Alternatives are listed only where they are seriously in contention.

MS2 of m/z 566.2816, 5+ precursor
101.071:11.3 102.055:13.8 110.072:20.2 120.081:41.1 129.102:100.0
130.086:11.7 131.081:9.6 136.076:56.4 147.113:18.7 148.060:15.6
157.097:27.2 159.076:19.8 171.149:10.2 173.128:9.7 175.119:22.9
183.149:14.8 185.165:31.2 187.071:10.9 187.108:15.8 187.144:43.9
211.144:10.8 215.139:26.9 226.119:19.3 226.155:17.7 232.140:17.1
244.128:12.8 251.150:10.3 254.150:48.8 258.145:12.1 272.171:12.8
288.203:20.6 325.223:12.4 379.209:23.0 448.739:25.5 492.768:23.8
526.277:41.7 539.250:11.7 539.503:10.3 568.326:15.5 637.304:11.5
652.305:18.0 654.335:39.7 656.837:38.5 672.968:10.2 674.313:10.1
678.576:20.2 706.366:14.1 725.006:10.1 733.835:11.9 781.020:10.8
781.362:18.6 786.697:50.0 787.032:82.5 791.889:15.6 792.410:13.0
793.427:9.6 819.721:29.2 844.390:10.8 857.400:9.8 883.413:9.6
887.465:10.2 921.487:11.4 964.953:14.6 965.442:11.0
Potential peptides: {"VGTLVGEDKYGNKYYEDNKQFFGR": "near certain"}
Cleavages seen: 14 of 23
From protein: NADH dehydrogenase [ubiquinone] 1 alpha subcomplex subunit 12 (NDUFA12, Q9UI09)
Residues: 35-58
Taxon: Homo sapiens
Measured neutral mass: 2826.372 Da
Stretches of unproven order: V1-G2, G6-K9, G11-K13, Y15-D17, N18-K19
Peaks accounted for:
101.071:11.3[immonium Q] 102.055:13.8[immonium E] 110.072:20.2[?] 120.081:41.1[immonium F] 129.102:100.0[a2]
130.086:11.7[?] 131.081:9.6[int(GT-CO)] 136.076:56.4[immonium Y] 147.113:18.7[?] 148.060:15.6[?]
157.097:27.2[b2] 159.076:19.8[int(GT)] 171.149:10.2[?] 173.128:9.7[?] 175.119:22.9[y1]
183.149:14.8[?] 185.165:31.2[?] 187.071:10.9[int(GE)] 187.108:15.8[?] 187.144:43.9[int(TL-CO)]
211.144:10.8[?] 215.139:26.9[int(TL)] 226.119:19.3[?] 226.155:17.7[?] 232.140:17.1[y2]
244.128:12.8[int(DK)] 251.150:10.3[?] 254.150:48.8[?] 258.145:12.1[b3] 272.171:12.8[?]
288.203:20.6[?] 325.223:12.4[?] 379.209:23.0[y3] 448.739:25.5[y7++] 492.768:23.8[?]
526.277:41.7[y4] 539.250:11.7[?] 539.503:10.3[?] 568.326:15.5[?] 637.304:11.5[y5-NH3]
652.305:18.0[y10++] 654.335:39.7[y5] 656.837:38.5[?] 672.968:10.2[?] 674.313:10.1[?]
678.576:20.2[?] 706.366:14.1[?] 725.006:10.1[?] 733.835:11.9[y11++] 781.020:10.8[?]
781.362:18.6[?] 786.697:50.0[y19+++] 787.032:82.5[y19+++ M+1] 791.889:15.6[?] 792.410:13.0[?]
793.427:9.6[?] 819.721:29.2[y20+++] 844.390:10.8[?] 857.400:9.8[?] 883.413:9.6[y14++]
887.465:10.2[?] 921.487:11.4[?] 964.953:14.6[y15++] 965.442:11.0[?]

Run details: Sampled organism(s): Homo sapiens. Conditions of this sample: strain: primary erythroid progenitor (CFU-E) cells; material: whole cell lysate; clinical group: healthy donor; treatment: unstimulated, growth factor deprived; method: label-free LC-MS/MS, Q Exactive. Peptides were produced with trypsin as the protease. Method used for fragmentation: HCD.